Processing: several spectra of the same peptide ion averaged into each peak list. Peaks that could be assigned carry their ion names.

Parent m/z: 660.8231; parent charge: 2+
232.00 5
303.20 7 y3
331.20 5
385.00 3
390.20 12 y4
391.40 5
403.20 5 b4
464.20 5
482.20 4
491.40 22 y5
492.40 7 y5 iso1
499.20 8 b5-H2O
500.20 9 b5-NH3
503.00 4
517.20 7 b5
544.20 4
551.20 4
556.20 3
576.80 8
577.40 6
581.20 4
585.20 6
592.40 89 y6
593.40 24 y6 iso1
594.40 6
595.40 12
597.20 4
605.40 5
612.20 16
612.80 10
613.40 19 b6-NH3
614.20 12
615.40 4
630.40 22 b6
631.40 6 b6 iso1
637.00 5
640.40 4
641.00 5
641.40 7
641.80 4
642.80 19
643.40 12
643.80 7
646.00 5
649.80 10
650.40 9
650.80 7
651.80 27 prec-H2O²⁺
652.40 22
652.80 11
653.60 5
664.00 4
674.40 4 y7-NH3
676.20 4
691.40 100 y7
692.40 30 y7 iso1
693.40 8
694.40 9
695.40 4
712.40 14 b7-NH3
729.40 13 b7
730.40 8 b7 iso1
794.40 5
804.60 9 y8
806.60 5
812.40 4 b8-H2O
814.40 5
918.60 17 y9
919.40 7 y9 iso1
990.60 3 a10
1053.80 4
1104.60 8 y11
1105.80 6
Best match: SEGENIVTTSAGR
Posterior probability: 0.99
Mods: none
Explained intensity: 60%
Bond coverage: 8 of 12

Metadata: Sample from Danio rerio. Fragmentation | CID. Fragment tolerance: 0.5 m/z.